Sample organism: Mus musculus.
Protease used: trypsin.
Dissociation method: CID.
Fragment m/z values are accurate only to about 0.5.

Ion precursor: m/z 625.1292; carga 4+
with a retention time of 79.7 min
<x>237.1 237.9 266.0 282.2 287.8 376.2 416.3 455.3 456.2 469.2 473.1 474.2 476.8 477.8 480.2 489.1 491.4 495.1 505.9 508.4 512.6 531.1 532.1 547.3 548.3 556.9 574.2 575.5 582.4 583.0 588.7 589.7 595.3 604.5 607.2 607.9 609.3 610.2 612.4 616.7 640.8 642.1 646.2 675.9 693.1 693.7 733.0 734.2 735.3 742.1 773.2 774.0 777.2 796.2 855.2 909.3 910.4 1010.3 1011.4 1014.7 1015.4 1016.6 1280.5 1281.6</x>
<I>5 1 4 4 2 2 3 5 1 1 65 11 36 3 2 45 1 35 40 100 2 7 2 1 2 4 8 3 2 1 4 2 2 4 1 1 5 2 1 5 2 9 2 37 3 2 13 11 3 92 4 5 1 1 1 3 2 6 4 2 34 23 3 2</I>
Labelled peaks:
376.2	y1 +K(tmt)
473.1	y2 +P
237.1	y2 2+
574.2	y3 +T
287.8	y3 2+
476.8	y7 2+
609.3	y10 2+ +PPA
693.1	y12 2+ +PA
742.1	y13 2+ +P
508.4	b9 2+
1280.5	b12 +PPA
773.2	b15 2+ +PPA
733.0	y13-H2O 2+
1015.4	b9 or y19 2+
474.2	y2 isotope
1281.6	b12 isotope
What it could be: {"(tmt)-APAPPAPLAPPAPPAPPALTPK(tmt)": 0.99}
Modified residues: a TMT 6/10/11-plex tag on the N-terminus and a TMT 6/10/11-plex tag on K22
Calculated mass: 2496.4874 Da
Bond coverage: 7 of 21
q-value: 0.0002
From protein: EH domain-binding protein 1 (Ehbp1, Q69ZW3)
Location: 399-420
Organism: Mus musculus
Neutral mass: 2496.488 Da
Stretches of unproven order: A1-A9, P11-A12, P13-A15, P16-L19